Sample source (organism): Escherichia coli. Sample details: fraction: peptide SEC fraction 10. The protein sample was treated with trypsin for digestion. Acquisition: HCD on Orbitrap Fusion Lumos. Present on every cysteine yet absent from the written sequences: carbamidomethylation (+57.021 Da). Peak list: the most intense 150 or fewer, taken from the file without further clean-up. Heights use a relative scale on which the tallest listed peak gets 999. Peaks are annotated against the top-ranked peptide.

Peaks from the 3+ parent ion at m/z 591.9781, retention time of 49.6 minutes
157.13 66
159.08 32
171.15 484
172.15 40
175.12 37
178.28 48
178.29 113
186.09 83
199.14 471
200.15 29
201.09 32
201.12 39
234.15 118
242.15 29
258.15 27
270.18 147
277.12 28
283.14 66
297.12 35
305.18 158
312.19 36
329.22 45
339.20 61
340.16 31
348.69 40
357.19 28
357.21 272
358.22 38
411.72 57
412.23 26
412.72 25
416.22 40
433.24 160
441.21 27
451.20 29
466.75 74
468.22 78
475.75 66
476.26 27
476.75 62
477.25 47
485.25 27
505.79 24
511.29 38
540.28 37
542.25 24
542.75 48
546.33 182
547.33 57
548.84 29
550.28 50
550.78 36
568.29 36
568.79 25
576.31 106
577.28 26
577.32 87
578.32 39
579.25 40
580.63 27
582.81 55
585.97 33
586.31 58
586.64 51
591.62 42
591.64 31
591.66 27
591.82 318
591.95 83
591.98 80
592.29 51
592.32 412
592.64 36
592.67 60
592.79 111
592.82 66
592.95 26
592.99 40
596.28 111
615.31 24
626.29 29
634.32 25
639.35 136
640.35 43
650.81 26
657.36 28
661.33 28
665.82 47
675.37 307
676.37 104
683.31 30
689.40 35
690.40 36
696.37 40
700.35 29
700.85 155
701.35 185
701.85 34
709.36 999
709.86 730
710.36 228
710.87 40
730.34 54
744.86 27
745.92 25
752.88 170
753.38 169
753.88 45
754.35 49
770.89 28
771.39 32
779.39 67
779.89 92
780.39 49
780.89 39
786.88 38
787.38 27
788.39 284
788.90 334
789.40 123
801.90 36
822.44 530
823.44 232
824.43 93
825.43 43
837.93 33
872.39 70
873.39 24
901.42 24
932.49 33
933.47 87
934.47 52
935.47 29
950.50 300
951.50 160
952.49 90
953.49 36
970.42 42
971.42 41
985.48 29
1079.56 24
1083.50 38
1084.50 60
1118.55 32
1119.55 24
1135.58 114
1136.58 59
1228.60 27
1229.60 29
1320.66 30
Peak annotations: y13^2+ = 709.36 | y13^2+ M+1 = 709.86 | y7 = 822.44 | a2 = 171.15 | b2 = 199.14 | y15^2+ M+1 = 788.90 | y6 = 675.37 | y8 = 950.50 | y15^2+ = 788.39 | b4 = 357.21 | y7 M+1 = 823.44 | y13^2+ M+2 = 710.36 | y13-NH3^2+ M+1 = 701.35 | y5 = 546.33 | y14^2+ = 752.88 | y14^2+ M+1 = 753.38 | y8 M+1 = 951.50 | y4 = 433.24 | y3 = 305.18 | y13-NH3^2+ = 700.85 | b3 = 270.18 | b7 = 639.35 | y15^2+ M+2 = 789.40 | y2 = 234.15 | y10 = 1135.58 | int. PGQGQQ = 596.28 | y6 M+1 = 676.37 | b9 = 824.43 | y15-NH3^2+ = 779.89 | b10 = 952.49 | y8-NH3 = 933.47 | int. GQ = 186.09 | prec^3+ = 591.98 | int. PGQGQ = 468.22 | y8-H2O^2+ = 466.75 | y15-H2O^2+ = 779.39 | y8^2+ = 475.75 | int. PGQ = 283.14 | b4-H2O = 339.20 | y10 M+1 = 1136.58 | prec-NH3^3+ = 586.31 | y7^2+ = 411.72 | y5 M+1 = 547.33 | y8-NH3 M+1 = 934.47 | prec-NH3^3+ M+1 = 586.64 | y15-NH3^2+ M+1 = 780.39 | y14^2+ M+2 = 753.88 | a4 = 329.22 | b7 M+1 = 640.35 | b9 M+1 = 825.43 | b8 = 696.37 | y4-NH3 = 416.22 | y13^2+ M+3 = 710.87 | a2 M+1 = 172.15 | y15-NH3^2+ M+2 = 780.89 | b6 = 511.29 | b4 M+1 = 358.22 | b10 M+1 = 953.49 | y10^2+ = 568.29 | y13-NH3^2+ M+2 = 701.85 | prec-H2O^3+ = 585.97 | y16^2+ = 837.93 | y8-H2O = 932.49 | int. AS = 159.08 | y10-NH3 = 1118.55 | int. PGQG = 340.16 | y12 = 1320.66 | int. IQ = 242.15 | b12 M+1 = 1229.60 | b2 M+1 = 200.15 | y13-H2O^2+ = 700.35 | y8-NH3 M+2 = 935.47 | int. FE = 277.12 | y6-H2O = 657.36 | int. VAS = 258.15 | b12 = 1228.60 | y8^2+ M+1 = 476.26 | y7^2+ M+1 = 412.23 | y10^2+ M+1 = 568.79 | y10-NH3 M+1 = 1119.55
Top hit: VVASPGQGQQFEIQASK 99%
Modifications: none; Error: +3.8 ppm; Bond coverage: 15 of 16; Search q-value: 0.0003; From protein: Asparagine--tRNA ligase (asnS, P0A8M0); Protein's organism: Escherichia coli; Residues the ladder does not order: S16-K17